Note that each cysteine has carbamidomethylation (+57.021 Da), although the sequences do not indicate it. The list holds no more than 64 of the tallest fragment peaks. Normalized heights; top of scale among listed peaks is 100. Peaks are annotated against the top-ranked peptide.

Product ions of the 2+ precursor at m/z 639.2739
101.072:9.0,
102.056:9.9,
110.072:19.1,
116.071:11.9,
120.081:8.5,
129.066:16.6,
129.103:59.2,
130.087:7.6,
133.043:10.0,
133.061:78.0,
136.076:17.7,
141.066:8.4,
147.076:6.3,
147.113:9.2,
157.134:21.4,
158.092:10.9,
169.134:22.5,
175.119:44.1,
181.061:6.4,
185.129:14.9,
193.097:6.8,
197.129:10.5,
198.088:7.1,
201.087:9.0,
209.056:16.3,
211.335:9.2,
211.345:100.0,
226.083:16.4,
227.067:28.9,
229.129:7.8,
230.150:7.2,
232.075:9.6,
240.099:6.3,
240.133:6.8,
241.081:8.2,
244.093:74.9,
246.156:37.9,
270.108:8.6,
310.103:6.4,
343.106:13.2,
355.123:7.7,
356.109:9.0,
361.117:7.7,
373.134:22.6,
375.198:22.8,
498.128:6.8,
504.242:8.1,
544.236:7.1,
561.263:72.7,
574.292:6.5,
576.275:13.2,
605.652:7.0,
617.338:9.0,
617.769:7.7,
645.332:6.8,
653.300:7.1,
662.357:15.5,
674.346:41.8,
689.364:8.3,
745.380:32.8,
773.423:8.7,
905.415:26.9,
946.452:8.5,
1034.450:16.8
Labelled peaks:
| m/z | ion |
|---|---|
| 175.119 | y1 |
| 246.156 | y2 |
| 375.198 | y3 |
| 504.242 | y4 |
| 561.263 | y5 |
| 674.346 | y6 |
| 745.380 | y7 |
| 905.415 | y8 |
| 1034.450 | y9 |
| 244.093 | b2 |
| 373.134 | b3 |
| 158.092 | y1-NH3 |
| 229.129 | y2-NH3 |
| 544.236 | y5-NH3 |
| 226.083 | b2-H2O |
| 227.067 | b2-NH3 |
| 355.123 | b3-H2O |
| 356.109 | b3-NH3 |
| 157.134 | int. AI-CO |
| 185.129 | int. AI |
| 201.087 | int. EA |
| 232.075 | int. CA |
| 343.106 | int. ECA-H2O |
| 361.117 | int. ECA |
| 101.072 | imm. Q |
| 102.056 | imm. E |
| 133.043 | imm. C(cam) |
Proposed peptide: DQECAIGEEAR
ID confidence: 99%
Molecular formula: C49H80N16O22S
Precursor error: -1.7 ppm
Intensity explained: 51%
Bond coverage: 9 of 10
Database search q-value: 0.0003

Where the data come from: This sample is of Macrostomum lignano origin. Proteins were digested with trypsin. The fragmentation method was HCD, and the measurements were made on Q Exactive.